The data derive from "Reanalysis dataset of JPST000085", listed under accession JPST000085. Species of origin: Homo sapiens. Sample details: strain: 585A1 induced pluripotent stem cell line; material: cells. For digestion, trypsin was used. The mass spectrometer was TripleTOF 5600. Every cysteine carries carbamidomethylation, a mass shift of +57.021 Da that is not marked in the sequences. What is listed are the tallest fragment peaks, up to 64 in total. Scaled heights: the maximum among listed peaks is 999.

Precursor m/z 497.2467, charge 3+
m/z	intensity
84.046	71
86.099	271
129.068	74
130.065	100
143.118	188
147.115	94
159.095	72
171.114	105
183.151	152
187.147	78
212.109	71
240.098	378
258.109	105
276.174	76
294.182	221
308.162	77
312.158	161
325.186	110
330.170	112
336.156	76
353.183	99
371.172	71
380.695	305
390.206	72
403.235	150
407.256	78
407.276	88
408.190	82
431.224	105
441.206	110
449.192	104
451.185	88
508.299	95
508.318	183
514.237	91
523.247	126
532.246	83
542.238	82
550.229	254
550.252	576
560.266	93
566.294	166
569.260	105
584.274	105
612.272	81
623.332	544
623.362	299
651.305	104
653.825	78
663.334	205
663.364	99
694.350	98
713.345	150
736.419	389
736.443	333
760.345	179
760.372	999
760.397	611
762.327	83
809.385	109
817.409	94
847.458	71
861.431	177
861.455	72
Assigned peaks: 390.206 [y3 +NTR] | 550.229 [y4 +C] | 663.334 [y5 +I] | 760.372 [y6 +P] | 380.695 [y6^2] | 861.431 [y7 +T] | 431.224 [y7^2] | 171.114 [b2 +GL] | 651.305 [y11-H2O^2] | 612.272 [b6-NH3] | 809.385 [b8-H2O] | 143.118 [a2] | 86.099 [imm L/I] | 159.095 [imm W]
Sequence: GLGNTWTPICNTR [secure]
Chemical formula: C63H100N20O20S
Calculated mass: 1488.7143 Da
Precursor mass error: +2.6 ppm
Share of listed intensity explained: 29%
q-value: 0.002
From protein: WD repeat and HMG-box DNA-binding protein 1 (WDHD1, O75717)
Position in protein: 653-665
Organism: Homo sapiens
Stretches of unproven order: G1-L2, G3-W6, N11-R13